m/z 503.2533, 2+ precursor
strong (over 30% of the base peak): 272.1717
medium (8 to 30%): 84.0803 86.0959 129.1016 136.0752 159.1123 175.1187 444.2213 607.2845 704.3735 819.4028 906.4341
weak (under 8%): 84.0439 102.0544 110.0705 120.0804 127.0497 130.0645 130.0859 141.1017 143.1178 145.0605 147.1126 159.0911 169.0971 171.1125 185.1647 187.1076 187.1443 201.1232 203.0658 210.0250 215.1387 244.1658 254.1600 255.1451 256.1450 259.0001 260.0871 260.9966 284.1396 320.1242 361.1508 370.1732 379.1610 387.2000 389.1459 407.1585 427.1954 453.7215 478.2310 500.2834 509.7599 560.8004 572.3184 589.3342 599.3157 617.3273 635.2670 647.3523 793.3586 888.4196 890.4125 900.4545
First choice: VSN[Deamidated]GFLDPR, 0.99
Modified residues: deamidation on N3; Chemical formula: C44H68N12O15; Mass error: -0.7 ppm; Explained intensity: 57%; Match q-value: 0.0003; Precursor neutral mass: 1004.492 Da; Order not shown by the fragments: none
Assignments:
272.1717: y2
819.4028: y7
175.1187: y1
906.4341: y8
159.1123: a2
86.0959: Imm-L/I
704.3735: y6
120.0804: Imm-F
387.2000: y3
187.1076: b2
500.2834: y4
647.3523: y5
255.1451: y2-NH3
407.1585: internal SN[Deamidated]GF
888.4196: y8-H2O
320.1242: internal N[Deamidated]GF
370.1732: y3-NH3
260.0871: internal SN[Deamidated]G
203.0658: internal SN[Deamidated]
453.7215: y8++
169.0971: b2-H2O
254.1600: y2-H2O

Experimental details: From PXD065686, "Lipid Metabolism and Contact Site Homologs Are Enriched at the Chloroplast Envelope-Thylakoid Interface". Sample origin: Lathyrus oleraceus. Experimental condition: material: chloroplast membrane fraction; extract: sucrose gradient membrane fraction, in-gel tryptic digest. enzyme=trypsin. The peptides were measured on Orbitrap Eclipse.